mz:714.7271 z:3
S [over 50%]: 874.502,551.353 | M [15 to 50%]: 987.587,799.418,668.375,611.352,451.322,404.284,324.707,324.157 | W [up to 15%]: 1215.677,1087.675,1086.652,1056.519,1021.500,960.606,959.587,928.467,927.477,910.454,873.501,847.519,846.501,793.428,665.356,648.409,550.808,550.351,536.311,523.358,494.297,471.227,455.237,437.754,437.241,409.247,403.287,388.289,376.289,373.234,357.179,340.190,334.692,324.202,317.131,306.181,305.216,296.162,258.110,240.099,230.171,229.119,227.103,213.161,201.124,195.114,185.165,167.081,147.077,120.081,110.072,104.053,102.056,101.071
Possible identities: {"(tmtpro)-VFPPEIVEQMGC(cam)K(tmtpro)": "almost certain, 99%"}
PTMs: a TMTpro tag on the N-terminus, carbamidomethylation on C12 and a TMTpro tag on K13
Calculated monoisotopic mass: 2141.1510 Da
Precursor mass error: +3.9 ppm
Bond coverage: 11 of 12
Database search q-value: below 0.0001
What each peak is: y1+ 451.322; y2+ 611.352; y2++ 306.181; y3+ 668.375; y3++ 334.692; y4+ 799.418; y5+ 927.477; y6+ 1056.519; b1+ 404.284; b2+ 551.353; b3+ 648.409; b5+ 874.502; b6+ 987.587; b7+ 1086.652; y5-NH3+ 910.454; a1+ 376.289; a2+ 523.358; a6+ 959.587; int IV-CO 185.165; int PP 195.114; int VE-CO 201.124; int IV 213.161; int PE 227.103; int VE 229.119; int EQ-H2O 240.099; int EQ 258.110; int QMG 317.131; int PPE 324.157; int PEI 340.190; int VEQ 357.179; int PPEI 437.241; int FPPE 471.227; int PPEIV 536.311; int PPEIVE 665.356; imm(Q) 101.071; imm(E) 102.056; imm(M) 104.053; imm(F) 120.081; tag ion 305.216

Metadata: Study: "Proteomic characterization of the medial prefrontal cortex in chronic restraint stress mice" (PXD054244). The sample was taken from Mus musculus. Sample conditions: material: medial prefrontal cortex. The digest was prepared with trypsin. These spectra were measured on Orbitrap Fusion Lumos.